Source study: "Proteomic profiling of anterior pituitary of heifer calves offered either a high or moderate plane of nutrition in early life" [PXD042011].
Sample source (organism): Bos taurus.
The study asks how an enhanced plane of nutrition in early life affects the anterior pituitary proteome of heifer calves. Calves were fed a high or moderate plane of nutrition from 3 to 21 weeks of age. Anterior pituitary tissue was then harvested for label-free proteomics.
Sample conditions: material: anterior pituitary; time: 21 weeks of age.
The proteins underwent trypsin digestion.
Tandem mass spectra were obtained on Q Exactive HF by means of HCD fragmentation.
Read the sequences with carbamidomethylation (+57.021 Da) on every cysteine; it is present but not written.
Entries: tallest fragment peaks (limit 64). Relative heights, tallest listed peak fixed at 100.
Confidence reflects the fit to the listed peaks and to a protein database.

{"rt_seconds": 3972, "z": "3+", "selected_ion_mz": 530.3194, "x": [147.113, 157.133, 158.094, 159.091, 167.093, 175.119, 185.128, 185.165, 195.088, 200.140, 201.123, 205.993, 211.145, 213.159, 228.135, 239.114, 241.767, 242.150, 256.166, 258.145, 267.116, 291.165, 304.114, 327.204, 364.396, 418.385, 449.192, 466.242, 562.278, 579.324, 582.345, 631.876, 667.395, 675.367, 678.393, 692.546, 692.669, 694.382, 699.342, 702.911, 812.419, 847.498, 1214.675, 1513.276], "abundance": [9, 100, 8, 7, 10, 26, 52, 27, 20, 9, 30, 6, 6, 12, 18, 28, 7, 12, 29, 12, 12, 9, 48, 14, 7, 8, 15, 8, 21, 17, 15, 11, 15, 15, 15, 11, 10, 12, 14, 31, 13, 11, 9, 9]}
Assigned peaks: 175.12 y1, 694.38 y5, 582.35 y9++, 631.88 y10++, 667.40 y11++, 702.91 y12++, 185.13 b2, 256.17 b3, 327.20 b4, 158.09 y1-NH3, 157.13 a2, 185.17 internal VL-CO, 201.12 internal LS, 213.16 internal VL, 242.15 internal AAV, 159.09 imm W
Interpretation: ALAAVLLSRPWHVR
Certainty: 90%
PTMs: none
Formula: C74H121N23O16
Theoretical neutral mass: 1587.9362 Da
Precursor mass error: +0.1 ppm
Bond coverage: 6 of 13
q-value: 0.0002
Protein: Stalled ribosome sensor GCN1 (GCN1, A0A3Q1N191)
Protein positions: 582-595
Organism: Bos taurus